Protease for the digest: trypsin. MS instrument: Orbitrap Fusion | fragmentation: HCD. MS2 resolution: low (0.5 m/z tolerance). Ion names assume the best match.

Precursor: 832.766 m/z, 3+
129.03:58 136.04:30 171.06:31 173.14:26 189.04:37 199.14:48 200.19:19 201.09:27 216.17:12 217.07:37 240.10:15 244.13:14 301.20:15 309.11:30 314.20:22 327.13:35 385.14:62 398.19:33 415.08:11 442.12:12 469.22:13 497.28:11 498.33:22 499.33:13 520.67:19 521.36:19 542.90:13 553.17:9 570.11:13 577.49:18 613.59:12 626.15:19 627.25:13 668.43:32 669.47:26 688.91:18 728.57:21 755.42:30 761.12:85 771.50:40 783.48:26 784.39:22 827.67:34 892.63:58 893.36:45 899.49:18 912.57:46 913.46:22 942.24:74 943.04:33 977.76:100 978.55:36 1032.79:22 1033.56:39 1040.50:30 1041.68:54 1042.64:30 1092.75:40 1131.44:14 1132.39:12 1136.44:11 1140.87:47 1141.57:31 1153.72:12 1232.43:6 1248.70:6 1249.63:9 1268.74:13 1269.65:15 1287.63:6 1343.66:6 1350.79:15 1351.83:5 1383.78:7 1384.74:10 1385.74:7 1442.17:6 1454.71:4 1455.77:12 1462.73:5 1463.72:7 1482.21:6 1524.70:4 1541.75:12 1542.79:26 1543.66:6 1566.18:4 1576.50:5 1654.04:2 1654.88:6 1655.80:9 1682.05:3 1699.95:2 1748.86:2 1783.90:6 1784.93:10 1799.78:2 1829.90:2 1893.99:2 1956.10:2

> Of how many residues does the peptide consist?
23 residues.

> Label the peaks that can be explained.
385.14 y3 +PLR | 498.33 y4 +I | 668.43 y6 +GI | 783.48 y7 +D | 912.57 y8 +E | 1040.50 y9 +K | 1153.72 y10 +I | 577.49 y10²⁺ | 1268.74 y11 +D | 1383.78 y12 +D | 1454.71 y13 +A | 1541.75 y14 +S | 771.50 y14²⁺ | 1654.88 y15 +L | 1783.90 y16 +E | 892.63 y16²⁺ | 942.24 y17²⁺ +V | 977.76 y18²⁺ +A | 1041.68 y19²⁺ +Q | 1140.87 y21²⁺ +PT | 761.12 y21³⁺ | 217.07 b2 +SE | 314.20 b3 +P | 415.08 b4 +T | 1343.66 b13 | 1524.70 y14-NH3 | 1032.79 y19-H2O²⁺ | 189.04 a2 | 913.46 y8 13C

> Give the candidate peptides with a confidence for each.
{"SEPTQAVELSADDIKEDGIIPLR": 0.99}

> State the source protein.
MGC81675 protein (txnl1.S, Q6DDW1), residues 212 to 234.

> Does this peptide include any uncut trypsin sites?
1, C-terminal to K15.

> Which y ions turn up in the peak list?
y3, y4, y6, y7, y8, y9, y10, y11, y12, y13, y14, y15, y16, y17, y18, y19 and y21.